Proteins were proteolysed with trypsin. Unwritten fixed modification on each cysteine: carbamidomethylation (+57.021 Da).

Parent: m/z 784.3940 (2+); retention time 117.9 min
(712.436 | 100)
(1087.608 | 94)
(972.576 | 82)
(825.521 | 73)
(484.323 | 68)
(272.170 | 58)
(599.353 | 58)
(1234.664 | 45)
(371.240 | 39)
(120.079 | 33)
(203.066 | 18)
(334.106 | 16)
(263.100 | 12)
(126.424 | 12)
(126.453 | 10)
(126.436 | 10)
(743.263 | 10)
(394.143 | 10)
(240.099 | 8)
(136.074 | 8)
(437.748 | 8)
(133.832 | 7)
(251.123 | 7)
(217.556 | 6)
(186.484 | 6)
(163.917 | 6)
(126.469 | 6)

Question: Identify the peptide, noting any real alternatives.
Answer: SDMFDFLIDIVPR (0.99)

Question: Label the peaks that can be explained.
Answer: y6 (712.436), y9 (1087.608), y8 (972.576), y7 (825.521), y4 (484.323), y2 (272.170), y5 (599.353), y10 (1234.664), y3 (371.240), imm. F (120.079), b2 (203.066), b3 (334.106), int. FD (263.100), b6 (743.263), int. DMF (394.143)